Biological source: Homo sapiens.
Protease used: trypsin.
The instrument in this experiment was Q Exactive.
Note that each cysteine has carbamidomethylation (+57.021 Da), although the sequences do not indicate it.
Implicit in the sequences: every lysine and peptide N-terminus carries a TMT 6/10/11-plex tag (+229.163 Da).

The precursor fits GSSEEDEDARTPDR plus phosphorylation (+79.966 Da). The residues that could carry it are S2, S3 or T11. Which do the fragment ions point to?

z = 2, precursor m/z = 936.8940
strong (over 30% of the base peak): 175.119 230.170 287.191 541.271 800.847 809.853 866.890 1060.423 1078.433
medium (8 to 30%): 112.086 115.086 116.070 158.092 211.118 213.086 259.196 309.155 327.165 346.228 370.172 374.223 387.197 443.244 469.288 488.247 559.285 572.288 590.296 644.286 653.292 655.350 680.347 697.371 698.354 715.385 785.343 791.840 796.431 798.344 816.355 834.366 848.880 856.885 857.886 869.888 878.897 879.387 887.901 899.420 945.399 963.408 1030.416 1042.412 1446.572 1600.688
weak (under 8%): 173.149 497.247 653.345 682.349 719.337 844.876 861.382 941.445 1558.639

The modification lies on T11, hence GSSEEDEDART[Phospho]PDR. On the basis of b(4) at 590.296, b(6) at 834.366 and b(8) at 1078.433, the site that fits is T11, not S3. T11 fits b(2) at 374.223, b(6) at 834.366 and b(8) at 1078.433; the alternative, S2, fails to.

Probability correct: 99%
Identified fragments: y(1) at 175.12 | y(3) at 387.20 | b(1) at 287.19 | b(2) at 374.22 | b(4) at 590.30 | b(5) at 719.34 | b(6) at 834.37 | b(7) at 963.41 | b(8) at 1078.43 | b(10)^2 at 653.29 | y(1)-NH3 at 158.09 | y(3)-NH3 at 370.17 | y(6)-H3PO4 at 697.37 | y(8)-H3PO4 at 941.45 | b(3)-H2O at 443.24 | b(4)-H2O at 572.29 | b(6)-H2O at 816.36 | b(7)-H2O at 945.40 | b(8)-H2O at 1060.42 | b(10)-H2O^2 at 644.29 | b(13)-H3PO4 at 1600.69 | b(13)-H3PO4^2 at 800.85 | a(1) at 259.20 | a(2) at 346.23 | prec-H3PO4^2 at 887.90 | internal PD at 213.09 | imm R-NH3 at 112.09 | whole tag at 230.17